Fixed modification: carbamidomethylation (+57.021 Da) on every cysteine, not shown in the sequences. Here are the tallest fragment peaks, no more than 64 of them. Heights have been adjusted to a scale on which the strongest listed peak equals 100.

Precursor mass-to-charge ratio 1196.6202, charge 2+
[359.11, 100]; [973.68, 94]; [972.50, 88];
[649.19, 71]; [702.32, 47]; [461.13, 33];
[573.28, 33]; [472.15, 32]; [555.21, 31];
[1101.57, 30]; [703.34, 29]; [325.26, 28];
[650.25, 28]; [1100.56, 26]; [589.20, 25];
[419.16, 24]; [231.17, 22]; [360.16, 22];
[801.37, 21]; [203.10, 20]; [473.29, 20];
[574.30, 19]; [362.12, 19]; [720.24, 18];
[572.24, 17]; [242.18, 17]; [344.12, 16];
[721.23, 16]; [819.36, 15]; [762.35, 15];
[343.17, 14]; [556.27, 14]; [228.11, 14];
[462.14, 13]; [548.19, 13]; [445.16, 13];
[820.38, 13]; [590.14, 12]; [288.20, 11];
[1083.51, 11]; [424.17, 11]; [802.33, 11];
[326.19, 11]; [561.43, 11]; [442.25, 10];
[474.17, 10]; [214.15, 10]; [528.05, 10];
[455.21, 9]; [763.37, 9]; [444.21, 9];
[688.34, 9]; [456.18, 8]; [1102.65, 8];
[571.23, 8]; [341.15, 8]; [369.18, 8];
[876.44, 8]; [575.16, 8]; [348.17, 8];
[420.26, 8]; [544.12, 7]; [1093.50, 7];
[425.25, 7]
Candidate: MVQLTFVGESAEQPLITEMIR 0.99
Share of listed intensity explained: 53%; Bonds covered: 14 of 20; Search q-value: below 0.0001; Protein match: Methionine import ATP-binding protein MetN (metN, O32169); Order not fixed by the main ion series: M1-V2, E9-E12, P14-L15, I20-R21
Assignments: y(2)+ 288.20 | y(3)+ 419.16 | y(4)+ 548.19 | y(5)+ 649.19 | y(6)+ 762.35 | y(8)+ 972.50 | y(9)+ 1100.56 | b(2)+ 231.17 | b(3)+ 359.11 | b(4)+ 472.15 | b(5)+ 573.28 | b(6)+ 720.24 | b(7)+ 819.36 | b(8)+ 876.44 | y(9)-NH3+ 1083.51 | b(3)-H2O+ 341.15 | b(4)-NH3+ 455.21 | b(5)-H2O+ 555.21 | b(6)-H2O+ 702.32 | b(7)-H2O+ 801.37 | a(2)+ 203.10 | a(4)+ 444.21 | b(3)+ isotope 360.16 | y(3)+ isotope 420.26 | y(5)+ isotope 650.25 | y(6)+ isotope 763.37

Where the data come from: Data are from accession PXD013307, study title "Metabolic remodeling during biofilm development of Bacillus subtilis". This sample is of Bacillus subtilis subsp. subtilis NCIB 3610 = ATCC 6051 = DSM 10 origin. Recorded for this sample: strain: NCIB 3610; material: pellicle biofilm cells; time: 28 h. The digest was prepared with trypsin. Ion dissociation was performed by HCD. Fragment m/z values are accurate only to about 0.5.